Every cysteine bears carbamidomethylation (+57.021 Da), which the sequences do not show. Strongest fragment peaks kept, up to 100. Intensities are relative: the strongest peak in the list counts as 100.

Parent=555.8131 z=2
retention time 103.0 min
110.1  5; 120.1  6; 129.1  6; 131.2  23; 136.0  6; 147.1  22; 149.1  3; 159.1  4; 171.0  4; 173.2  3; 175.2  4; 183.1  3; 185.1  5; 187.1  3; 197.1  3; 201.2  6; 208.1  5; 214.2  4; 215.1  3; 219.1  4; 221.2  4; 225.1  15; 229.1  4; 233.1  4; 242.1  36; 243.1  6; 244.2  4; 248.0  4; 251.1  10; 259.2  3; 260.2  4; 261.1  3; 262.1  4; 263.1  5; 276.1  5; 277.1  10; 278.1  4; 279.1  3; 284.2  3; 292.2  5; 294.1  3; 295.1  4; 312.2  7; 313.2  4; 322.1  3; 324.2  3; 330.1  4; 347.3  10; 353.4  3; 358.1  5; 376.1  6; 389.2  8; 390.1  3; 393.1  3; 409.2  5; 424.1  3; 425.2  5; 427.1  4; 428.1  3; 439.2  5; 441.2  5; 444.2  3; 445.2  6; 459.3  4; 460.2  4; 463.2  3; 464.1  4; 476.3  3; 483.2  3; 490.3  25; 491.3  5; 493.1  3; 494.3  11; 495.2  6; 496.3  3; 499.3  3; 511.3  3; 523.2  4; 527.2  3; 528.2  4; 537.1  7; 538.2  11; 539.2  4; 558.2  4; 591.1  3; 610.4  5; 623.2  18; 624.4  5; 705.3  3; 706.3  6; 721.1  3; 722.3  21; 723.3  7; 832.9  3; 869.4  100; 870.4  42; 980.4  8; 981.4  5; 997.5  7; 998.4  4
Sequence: IQFVEFSIK (confidence 0.99)
Mods: none; Formula: C54H83N11O14; Calculated monoisotopic mass: 1109.6121 Da; Intensity explained: 50%; Observed mass: 1109.612 Da; Order taken from the database: none
Annotated peaks: 869.4 -> y7 | 870.4 -> y7 isotope | 242.1 -> b2 | 490.3 -> y8-H2O^2+ | 147.1 -> y1 | 722.3 -> y6 | 623.2 -> y5 | 225.1 -> b2-NH3 | 494.3 -> y4 | 347.3 -> y3 | 980.4 -> y8-NH3 | 389.2 -> b3 | 723.3 -> y6 isotope | 997.5 -> y8 | 981.4 -> y8-NH3 isotope | 624.4 -> y5 isotope | 260.2 -> y2 | 214.2 -> a2 | 998.4 -> y8 isotope | 476.3 -> y4-H2O

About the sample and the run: Derived from Mus musculus. Sample details: material: foetal testis; time: embryonic day 16.5; genotype: Spocd1 HA-tagged (Spocd1HA/+); treatment: benzonase; extract: anti-HA immunoprecipitation. The protease here was trypsin. Precursors were fragmented using HCD; instrument: Orbitrap Fusion Lumos. MS2 resolution: low (0.5 m/z tolerance).